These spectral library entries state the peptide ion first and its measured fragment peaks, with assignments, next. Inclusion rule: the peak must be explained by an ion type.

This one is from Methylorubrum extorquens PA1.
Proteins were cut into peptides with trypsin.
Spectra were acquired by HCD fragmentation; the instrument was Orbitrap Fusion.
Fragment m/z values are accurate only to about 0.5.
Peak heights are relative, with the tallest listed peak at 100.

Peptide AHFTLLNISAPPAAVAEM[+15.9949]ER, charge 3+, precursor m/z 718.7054
(120.07 5) immonium F
(543.91 100) y(10)(2+)
(651.28 8) y(5)
(797.46 11) b(7)
(798.47 4) b(7) isotope
(910.49 3) b(8)
(989.46 11) y(9)
(1068.60 3) b(10)
Match confidence: firm